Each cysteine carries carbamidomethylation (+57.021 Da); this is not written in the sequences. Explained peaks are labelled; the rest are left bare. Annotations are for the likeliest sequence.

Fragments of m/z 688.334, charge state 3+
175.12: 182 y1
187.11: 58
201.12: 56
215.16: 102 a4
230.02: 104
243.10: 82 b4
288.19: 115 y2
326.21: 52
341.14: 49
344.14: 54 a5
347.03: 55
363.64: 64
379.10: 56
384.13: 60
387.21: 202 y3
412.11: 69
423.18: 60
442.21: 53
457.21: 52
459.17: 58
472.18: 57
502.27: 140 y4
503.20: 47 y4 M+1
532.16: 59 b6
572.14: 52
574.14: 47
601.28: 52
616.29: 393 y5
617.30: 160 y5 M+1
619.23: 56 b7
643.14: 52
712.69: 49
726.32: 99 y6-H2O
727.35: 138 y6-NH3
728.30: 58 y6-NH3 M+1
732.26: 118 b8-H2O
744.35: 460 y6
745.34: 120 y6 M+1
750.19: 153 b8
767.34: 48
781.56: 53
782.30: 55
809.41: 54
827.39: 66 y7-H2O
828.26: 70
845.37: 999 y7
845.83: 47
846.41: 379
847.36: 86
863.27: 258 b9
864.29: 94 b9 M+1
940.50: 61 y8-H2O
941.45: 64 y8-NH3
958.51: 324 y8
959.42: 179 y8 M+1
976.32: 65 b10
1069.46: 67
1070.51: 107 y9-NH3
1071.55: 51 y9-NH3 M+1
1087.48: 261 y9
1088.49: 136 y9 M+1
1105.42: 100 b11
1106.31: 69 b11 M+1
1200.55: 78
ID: AGGGECSMLLEITQNDVLR, probability 99%
Chemical formula: C84H143N25O31S2 | Matched intensity: 73% | Bonds covered: 14 of 18 | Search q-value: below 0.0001 | From protein: Alpha-glucosidase (Tery_4624, Q10VX8) | Protein positions: 51-69 | Observed mass: 2061.980 Da | Order taken from the database: A1-G4, E5-C6

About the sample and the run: Species sampled: Trichodesmium erythraeum IMS101. Sample conditions: strain: IMS101. Proteolysis was carried out with trypsin. The experiment used Orbitrap Fusion as its mass spectrometer. Fragment m/z values are accurate only to about 0.5.